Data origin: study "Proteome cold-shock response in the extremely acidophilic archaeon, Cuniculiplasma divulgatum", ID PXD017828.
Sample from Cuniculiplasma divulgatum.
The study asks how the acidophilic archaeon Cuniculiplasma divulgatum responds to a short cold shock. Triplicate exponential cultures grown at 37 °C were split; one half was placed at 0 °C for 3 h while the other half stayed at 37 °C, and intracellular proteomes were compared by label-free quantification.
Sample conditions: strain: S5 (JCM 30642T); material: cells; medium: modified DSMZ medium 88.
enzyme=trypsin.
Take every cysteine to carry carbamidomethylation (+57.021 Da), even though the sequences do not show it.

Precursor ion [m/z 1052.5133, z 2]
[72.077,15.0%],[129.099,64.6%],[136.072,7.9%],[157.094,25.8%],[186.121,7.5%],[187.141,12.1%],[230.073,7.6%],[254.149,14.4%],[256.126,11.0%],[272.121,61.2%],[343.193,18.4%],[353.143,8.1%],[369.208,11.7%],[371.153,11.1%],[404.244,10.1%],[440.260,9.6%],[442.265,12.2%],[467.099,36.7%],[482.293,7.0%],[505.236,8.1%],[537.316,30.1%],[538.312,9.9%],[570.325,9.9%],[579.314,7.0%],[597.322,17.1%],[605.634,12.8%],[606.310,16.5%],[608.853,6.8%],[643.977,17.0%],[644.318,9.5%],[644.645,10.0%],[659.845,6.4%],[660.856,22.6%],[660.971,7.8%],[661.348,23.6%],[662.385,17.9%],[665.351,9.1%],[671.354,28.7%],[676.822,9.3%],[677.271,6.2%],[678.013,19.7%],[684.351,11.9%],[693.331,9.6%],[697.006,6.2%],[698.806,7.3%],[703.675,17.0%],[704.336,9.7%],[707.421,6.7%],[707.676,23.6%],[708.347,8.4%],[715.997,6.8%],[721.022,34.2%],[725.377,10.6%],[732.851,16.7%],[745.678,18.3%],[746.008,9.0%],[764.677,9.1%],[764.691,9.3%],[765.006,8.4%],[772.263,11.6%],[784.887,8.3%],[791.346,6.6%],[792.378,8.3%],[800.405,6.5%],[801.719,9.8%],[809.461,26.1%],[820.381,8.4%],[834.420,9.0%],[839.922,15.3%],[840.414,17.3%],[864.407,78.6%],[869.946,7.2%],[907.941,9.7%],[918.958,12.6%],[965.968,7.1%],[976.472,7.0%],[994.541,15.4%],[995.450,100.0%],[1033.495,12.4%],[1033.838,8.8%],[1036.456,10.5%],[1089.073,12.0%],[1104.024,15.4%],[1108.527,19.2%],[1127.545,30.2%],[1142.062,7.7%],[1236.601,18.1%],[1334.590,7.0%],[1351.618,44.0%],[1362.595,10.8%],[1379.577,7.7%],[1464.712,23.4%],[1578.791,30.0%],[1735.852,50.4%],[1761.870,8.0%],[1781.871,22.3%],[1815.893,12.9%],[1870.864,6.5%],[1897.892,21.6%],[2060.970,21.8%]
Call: GVDPGTIIDQIMGNSSDKEK (confidence 99%)
PTMs: none; Elemental formula: C87H146N24O34S; Mass error: -1.6 ppm; Matched intensity: 31%; Backbone bonds with an ion: 12 of 19; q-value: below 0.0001; Neutral mass: 2103.012 Da
Fragment matches:
- y3 +KEK, 404.244
- y5 +SD, 606.310
- y6 +S, 693.331
- y8 +GN, 864.407
- y9 +M, 995.450
- y10 +I, 1108.527
- y11 +Q, 1236.601
- y12 +D, 1351.618
- y13 +I, 1464.712
- y13(2+), 732.851
- y15(2+) +TI, 839.922
- y16 +G, 1735.852
- b3 +GVD, 272.121
- y12-NH3, 1334.590
- y17-NH3, 1815.893
- y17-H2O(2+), 907.941
- y18-NH3(2+), 965.968
- internal PGTIID, 597.322